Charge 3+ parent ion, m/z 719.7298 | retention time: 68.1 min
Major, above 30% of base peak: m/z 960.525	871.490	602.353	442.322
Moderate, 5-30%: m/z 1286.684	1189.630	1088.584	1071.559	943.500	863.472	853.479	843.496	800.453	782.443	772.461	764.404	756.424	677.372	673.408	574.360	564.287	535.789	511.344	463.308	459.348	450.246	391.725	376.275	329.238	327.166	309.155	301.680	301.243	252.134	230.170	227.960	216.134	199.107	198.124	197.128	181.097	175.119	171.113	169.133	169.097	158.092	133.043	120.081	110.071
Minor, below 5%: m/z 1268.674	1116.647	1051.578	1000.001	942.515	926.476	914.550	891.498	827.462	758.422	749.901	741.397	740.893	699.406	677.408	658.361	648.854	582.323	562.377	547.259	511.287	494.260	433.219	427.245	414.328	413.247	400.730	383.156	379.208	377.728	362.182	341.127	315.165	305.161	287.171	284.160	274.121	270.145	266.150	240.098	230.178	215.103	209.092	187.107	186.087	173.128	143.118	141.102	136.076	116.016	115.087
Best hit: (+229.16)-VIC(+57.02)PTAPTQPVSLNAGFR (99%)
Modifications: a TMT 6/10/11-plex tag on the N-terminus and carbamidomethylation on C3; Molecular formula: C93[13C]4H158N25[15N]O27S; Theoretical neutral mass: 2156.1615 Da; Precursor error: +2.8 ppm; Share of listed intensity explained: 80%; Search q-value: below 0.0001; Neutral mass: 2156.168 Da; Stretches of unproven order: G16-F17
Peaks accounted for: 960.525 is y9, 602.353 is b3, 442.322 is b2, 871.490 is b6, 181.097 is int(PT-H2O), 764.404 is y7, 800.453 is b5, 329.238 is b1, 230.170 is whole tag, 171.113 is int(PT-CO), 843.496 is a6, 1286.684 is y12, 782.443 is b5-H2O, 863.472 is y8, 169.133 is int(PV-CO), 327.166 is int(PTQ), 133.043 is imm C(cam), 301.243 is a1, 772.461 is a5, 309.155 is int(PTQ-H2O), 199.107 is int(PT), 574.360 is a3, 175.119 is y1, 564.287 is y5, 535.789 is y10-H2O++, 1189.630 is y11, 1071.559 is y10-NH3, 1088.584 is y10, 853.479 is b6-H2O, 197.128 is int(PV), 677.372 is y6, 120.081 is imm F, 252.134 is int(PTA-H2O), 943.500 is y9-NH3, 158.092 is y1-NH3, 450.246 is y4, 169.097 is int(AP), 284.160 is int(PVS), 379.208 is y3, 414.328 is a2, 187.107 is int(VS), 141.102 is int(AP-CO), 699.406 is b4, 1268.674 is y12-H2O, 942.515 is y9-H2O, 186.087 is int(NA), 270.145 is int(PTA), 266.150 is int(PVS-H2O), 274.121 is int(IC(+57.02)), 315.165 is int(SLN), 305.161 is y2-NH3, 511.287 is int(PVSLN), 547.259 is y5-NH3, 1051.578 is b8-H2O, 582.323 is int(PVSLNA), 362.182 is y3-NH3, 433.219 is y4-NH3

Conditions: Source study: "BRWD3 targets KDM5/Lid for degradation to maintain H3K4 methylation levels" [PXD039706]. The sample material stems from Drosophila melanogaster. The sample: material: embryos; time: 18-24 h after egg laying; extract: anti-HA immunoprecipitation; mixed conditions: BRWD3-HA IP and Oregon-R control IP, 3 replicates each. Proteins were cut into peptides with trypsin. Fragment spectra were generated by HCD and measured on Orbitrap Fusion.